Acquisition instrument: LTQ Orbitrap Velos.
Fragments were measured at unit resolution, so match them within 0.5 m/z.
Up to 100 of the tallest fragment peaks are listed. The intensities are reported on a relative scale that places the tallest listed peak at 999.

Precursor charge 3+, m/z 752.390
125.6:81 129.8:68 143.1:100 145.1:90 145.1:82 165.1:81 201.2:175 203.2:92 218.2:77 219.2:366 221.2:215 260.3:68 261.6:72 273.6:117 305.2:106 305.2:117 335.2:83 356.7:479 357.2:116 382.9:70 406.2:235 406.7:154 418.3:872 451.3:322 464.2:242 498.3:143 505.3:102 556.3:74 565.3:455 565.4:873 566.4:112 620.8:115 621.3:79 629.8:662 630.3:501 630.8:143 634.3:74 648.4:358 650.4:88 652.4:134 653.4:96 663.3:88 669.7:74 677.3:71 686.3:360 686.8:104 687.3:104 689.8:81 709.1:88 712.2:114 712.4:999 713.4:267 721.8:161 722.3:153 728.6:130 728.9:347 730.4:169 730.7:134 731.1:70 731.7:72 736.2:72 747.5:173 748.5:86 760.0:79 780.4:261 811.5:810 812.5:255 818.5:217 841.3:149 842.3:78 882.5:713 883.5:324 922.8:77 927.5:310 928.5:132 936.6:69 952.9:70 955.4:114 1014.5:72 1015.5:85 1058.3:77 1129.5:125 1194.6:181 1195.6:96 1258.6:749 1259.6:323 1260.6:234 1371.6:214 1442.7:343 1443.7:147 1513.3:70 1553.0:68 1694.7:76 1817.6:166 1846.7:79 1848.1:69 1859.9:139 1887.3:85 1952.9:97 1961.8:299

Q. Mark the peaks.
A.
mz,ion
451.3,y1 +K(+304.21)
565.4,y2 +N
927.5,y6
1014.5,y7 +S
621.3,b7^2+
356.7,y3^2+ or b3^2+
464.2,y6^2+ or b5^2+
712.2,b3 or y3
721.8,y10^2+ or b10^2+
1442.7,b10 or y10
566.4,y2 M+1
928.5,y6 M+1

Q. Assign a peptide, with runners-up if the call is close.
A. (+304.21)-PYM(+15.99)TLWESGGTFNK(+304.21) (85%); alternatively (+304.21)-P(+15.99)YMTLWESGGTFNK(+304.21) (10%)
The doubt is over which residue is modified.

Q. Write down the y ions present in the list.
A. y1, y2, y6 and y7.

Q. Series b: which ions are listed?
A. b7.

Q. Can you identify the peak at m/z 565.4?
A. Ion y2 is the peak at m/z 565.4: the last 2 residues (NK), charge 1+.